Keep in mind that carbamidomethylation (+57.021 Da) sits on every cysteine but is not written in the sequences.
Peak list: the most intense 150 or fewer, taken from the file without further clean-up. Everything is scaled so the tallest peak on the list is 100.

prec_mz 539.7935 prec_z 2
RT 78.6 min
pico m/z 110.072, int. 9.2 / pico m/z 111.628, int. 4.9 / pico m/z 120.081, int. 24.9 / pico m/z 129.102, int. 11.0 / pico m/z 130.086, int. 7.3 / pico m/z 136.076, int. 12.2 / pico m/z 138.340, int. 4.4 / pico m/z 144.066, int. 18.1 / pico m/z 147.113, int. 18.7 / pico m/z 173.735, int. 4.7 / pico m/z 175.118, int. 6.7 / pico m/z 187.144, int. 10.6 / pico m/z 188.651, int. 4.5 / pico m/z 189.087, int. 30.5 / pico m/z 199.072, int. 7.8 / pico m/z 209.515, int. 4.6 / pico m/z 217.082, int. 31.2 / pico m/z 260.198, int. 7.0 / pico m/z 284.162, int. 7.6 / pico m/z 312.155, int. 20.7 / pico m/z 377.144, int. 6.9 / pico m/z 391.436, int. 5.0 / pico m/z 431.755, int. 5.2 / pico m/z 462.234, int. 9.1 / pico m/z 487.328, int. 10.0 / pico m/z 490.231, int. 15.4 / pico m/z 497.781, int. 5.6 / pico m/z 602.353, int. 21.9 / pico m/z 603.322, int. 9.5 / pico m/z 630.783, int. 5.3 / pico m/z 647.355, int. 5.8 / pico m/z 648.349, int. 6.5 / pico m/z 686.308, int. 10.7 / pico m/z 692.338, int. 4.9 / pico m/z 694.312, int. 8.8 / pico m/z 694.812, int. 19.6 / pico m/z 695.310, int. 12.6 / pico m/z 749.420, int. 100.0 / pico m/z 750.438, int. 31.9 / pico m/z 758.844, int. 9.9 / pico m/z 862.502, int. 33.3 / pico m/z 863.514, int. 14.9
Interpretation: DTIFDNILK 99%
Elemental formula: C49H79N11O16; Calculated monoisotopic mass: 1077.5706 Da; Neutral mass: 1077.572 Da
Matched peaks: {"120.081": "imm F", "129.102": "y(1)-H2O", "130.086": "y(1)-NH3", "147.113": "y(1)", "189.087": "a(2)", "199.072": "b(2)-H2O", "217.082": "b(2)", "260.198": "y(2)", "312.155": "b(3)-H2O", "377.144": "internal-FDN", "431.755": "y(7)(2+)", "487.328": "y(4)", "490.231": "internal-IFDN", "602.353": "y(5)", "749.420": "y(6)", "862.502": "y(7)"}

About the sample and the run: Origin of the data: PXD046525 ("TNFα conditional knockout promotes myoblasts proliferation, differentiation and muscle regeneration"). The sample originates from Mus musculus. The study asks how loss of TNFα in muscle affects myoblast differentiation and which proteins in the TNFα pathway change. Primary myoblasts from floxed control and TNFα conditional knockout mice were differentiated for 2 days, and their nuclear and cytoplasmic proteins were profiled separately. Sample details: material: primary myoblasts; genotype: floxed control (Tnf flox); time: 2 days differentiation; extract: nuclear protein fraction. Digested with trypsin. Setup: Orbitrap Exploris 480, HCD.